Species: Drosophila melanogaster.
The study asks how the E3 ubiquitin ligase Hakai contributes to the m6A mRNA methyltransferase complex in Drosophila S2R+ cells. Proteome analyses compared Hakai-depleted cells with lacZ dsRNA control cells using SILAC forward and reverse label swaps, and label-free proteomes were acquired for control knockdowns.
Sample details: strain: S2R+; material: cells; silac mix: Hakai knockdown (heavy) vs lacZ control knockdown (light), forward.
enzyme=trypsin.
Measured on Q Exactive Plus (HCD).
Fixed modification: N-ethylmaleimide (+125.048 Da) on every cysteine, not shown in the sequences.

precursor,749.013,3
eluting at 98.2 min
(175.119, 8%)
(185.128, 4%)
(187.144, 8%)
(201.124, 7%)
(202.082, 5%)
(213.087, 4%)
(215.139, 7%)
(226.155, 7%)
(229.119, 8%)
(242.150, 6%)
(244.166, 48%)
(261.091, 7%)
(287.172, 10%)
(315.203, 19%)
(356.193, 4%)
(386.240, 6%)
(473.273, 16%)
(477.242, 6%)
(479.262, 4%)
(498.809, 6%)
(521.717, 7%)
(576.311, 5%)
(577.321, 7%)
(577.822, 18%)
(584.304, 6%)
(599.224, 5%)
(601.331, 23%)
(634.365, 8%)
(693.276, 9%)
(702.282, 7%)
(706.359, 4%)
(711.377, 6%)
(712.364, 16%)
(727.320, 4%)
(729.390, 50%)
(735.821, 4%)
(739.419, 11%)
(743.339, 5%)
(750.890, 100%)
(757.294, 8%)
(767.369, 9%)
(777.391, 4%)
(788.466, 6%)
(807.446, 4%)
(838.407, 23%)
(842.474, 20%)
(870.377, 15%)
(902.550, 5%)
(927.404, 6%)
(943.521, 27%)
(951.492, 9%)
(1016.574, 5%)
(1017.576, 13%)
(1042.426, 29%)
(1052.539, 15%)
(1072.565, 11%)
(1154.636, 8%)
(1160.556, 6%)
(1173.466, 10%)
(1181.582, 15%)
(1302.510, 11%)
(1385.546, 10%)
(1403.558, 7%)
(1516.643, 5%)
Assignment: GSDMAHSALGDMETIQQSAAPK (confidence 99%)
Chemical formula: C91H149N27O35S2
Monoisotopic mass: 2244.0151 Da
Bonds covered: 14 of 21
From protein: ADP-ribosylation factor GTPase activating protein 3, isoform H (ArfGAP3, A8JNX0)
Residues: 320-341
Precursor neutral mass: 2244.017 Da
Order taken from the database: G1-H6, S7-A8, P21-K22
Fragment ions:
(175.119, 8%) unknown
(185.128, 4%) AL internal
(187.144, 8%) TI-CO internal
(201.124, 7%) unknown
(202.082, 5%) unknown
(213.087, 4%) unknown
(215.139, 7%) TI internal
(226.155, 7%) y2-H2O
(229.119, 8%) unknown
(242.150, 6%) IQ internal
(244.166, 48%) y2
(261.091, 7%) ME internal
(287.172, 10%) unknown
(315.203, 19%) y3
(356.193, 4%) y7-H2O²⁺
(386.240, 6%) y4
(473.273, 16%) y5
(477.242, 6%) unknown
(479.262, 4%) unknown
(498.809, 6%) unknown
(521.717, 7%) b11²⁺
(576.311, 5%) unknown
(577.321, 7%) unknown
(577.822, 18%) unknown
(584.304, 6%) y6-NH3
(599.224, 5%) b6
(601.331, 23%) y6
(634.365, 8%) unknown
(693.276, 9%) b14-H2O²⁺
(702.282, 7%) b14²⁺
(706.359, 4%) unknown
(711.377, 6%) y7-H2O
(712.364, 16%) y7-NH3
(727.320, 4%) unknown
(729.390, 50%) y7
(735.821, 4%) unknown
(739.419, 11%) unknown
(743.339, 5%) precursor-NH3³⁺
(750.890, 100%) unknown
(757.294, 8%) b8
(767.369, 9%) unknown
(777.391, 4%) unknown
(788.466, 6%) unknown
(807.446, 4%) unknown
(838.407, 23%) unknown
(842.474, 20%) y8
(870.377, 15%) b9
(902.550, 5%) unknown
(927.404, 6%) b10
(943.521, 27%) y9
(951.492, 9%) unknown
(1016.574, 5%) unknown
(1017.576, 13%) unknown
(1042.426, 29%) b11
(1052.539, 15%) unknown
(1072.565, 11%) y10
(1154.636, 8%) unknown
(1160.556, 6%) unknown
(1173.466, 10%) b12
(1181.582, 15%) unknown
(1302.510, 11%) b13
(1385.546, 10%) b14-H2O
(1403.558, 7%) b14
(1516.643, 5%) b15